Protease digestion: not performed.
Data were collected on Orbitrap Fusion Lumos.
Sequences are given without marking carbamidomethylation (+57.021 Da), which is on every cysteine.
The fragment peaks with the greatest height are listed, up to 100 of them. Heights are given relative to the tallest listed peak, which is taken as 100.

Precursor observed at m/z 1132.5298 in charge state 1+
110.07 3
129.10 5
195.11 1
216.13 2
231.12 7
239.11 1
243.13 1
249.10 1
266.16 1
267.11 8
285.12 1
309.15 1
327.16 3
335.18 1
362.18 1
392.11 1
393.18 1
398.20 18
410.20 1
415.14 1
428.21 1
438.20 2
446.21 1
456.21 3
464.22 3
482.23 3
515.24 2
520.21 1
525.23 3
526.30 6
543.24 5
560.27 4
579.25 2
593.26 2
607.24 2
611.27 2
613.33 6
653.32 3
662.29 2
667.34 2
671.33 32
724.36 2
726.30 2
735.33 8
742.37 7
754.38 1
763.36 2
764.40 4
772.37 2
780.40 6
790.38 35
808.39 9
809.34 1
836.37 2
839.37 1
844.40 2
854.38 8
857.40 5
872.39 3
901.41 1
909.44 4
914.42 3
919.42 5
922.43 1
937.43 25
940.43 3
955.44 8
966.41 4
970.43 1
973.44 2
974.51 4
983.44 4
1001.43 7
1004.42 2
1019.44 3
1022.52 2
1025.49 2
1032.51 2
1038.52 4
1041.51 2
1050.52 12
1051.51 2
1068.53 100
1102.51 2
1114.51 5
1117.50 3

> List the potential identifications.
KM(+15.99)DESKHEI (0.99)

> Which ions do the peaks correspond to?
110.07 -> imm H; 243.13 -> y(2)-H2O; 327.16 -> b(3)-CH4SO; 398.20 -> y(3); 456.21 -> b(4)-CH4SO; 520.21 -> b(4); 526.30 -> y(4); 543.24 -> b(5)-CH4SO; 607.24 -> b(5); 613.33 -> y(5); 671.33 -> b(6)-CH4SO; 724.36 -> y(6)-H2O; 735.33 -> b(6); 742.37 -> y(6); 808.39 -> b(7)-CH4SO; 844.40 -> a(7); 854.38 -> b(7)-H2O; 857.40 -> y(7); 872.39 -> b(7); 937.43 -> b(8)-CH4SO; 940.43 -> y(8)-CH4SO; 973.44 -> a(8); 1001.43 -> b(8); 1004.42 -> y(8); 1068.53 -> precursor-CH4SO; 1114.51 -> precursor-H2O

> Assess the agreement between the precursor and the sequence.
Error -0.4 ppm vs. calculated m/z 1132.5303.

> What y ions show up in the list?
y3, y4, y5, y6, y7 and y8.

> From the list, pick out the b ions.
b4, b5, b6, b7 and b8.